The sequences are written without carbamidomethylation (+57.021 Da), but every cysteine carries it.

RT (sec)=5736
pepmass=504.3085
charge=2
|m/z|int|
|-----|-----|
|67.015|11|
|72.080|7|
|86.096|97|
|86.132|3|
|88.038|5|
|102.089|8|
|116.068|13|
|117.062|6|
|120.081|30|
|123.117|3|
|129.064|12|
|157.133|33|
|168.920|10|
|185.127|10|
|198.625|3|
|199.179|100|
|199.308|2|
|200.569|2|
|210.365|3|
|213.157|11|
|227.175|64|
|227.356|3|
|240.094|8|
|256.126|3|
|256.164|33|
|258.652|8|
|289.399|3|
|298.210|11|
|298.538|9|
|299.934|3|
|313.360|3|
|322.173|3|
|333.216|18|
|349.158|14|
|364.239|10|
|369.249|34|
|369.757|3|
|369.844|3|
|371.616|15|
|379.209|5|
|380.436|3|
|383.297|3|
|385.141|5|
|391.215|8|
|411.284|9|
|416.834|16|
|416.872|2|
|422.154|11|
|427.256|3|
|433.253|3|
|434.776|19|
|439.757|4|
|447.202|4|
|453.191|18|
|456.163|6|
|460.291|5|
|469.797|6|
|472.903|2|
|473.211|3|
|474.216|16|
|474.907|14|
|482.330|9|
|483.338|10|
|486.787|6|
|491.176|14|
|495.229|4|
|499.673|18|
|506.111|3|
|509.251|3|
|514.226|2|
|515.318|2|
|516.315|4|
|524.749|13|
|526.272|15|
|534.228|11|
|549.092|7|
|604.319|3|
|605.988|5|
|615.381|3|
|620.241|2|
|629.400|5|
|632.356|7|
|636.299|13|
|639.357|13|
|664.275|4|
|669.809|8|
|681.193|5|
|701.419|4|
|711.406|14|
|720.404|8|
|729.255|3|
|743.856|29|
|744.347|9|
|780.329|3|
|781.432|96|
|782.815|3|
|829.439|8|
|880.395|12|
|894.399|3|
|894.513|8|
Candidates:
1. LLAALFGFR	0.99
Molecular formula: C50H78N12O10 | Monoisotopic mass: 1006.5964 Da | Error: +6.0 ppm | Explained intensity: 49% | Protein: Uncharacterized protein (HFX_0114, I3R0U6) | Observed mass: 1006.602 Da
Fragment ions: [(86.096, "imm. L/I"), (120.081, "imm. F"), (157.133, "internal LA-CO"), (185.127, "internal LA"), (199.179, "a2"), (227.175, "b2"), (256.164, "internal LAA"), (298.210, "b3"), (369.249, "b4"), (379.209, "y3"), (391.215, "y7^2"), (482.330, "b5"), (509.251, "y4-NH3"), (526.272, "y4"), (629.400, "b6"), (639.357, "y5"), (781.432, "y7"), (894.513, "y8")]

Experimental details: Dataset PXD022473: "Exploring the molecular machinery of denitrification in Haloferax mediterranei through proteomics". Species sampled: Haloferax mediterranei ATCC 33500. Sample conditions: strain: R-4 (ATCC 33500); material: membrane fraction (detergent micelles); genotype: wild type; treatment: anaerobic with 50 mM nitrate (denitrifying); time: 6 days anaerobic incubation; medium: 20% salt water with 0.5% yeast extract; extract: Triton X-100 solubilised membrane proteins; method: reversed-phase peptide LC, positive ESI QTOF, Auto MS/MS. The peptides come from proteins digested with trypsin. Fragmentation mode: CID.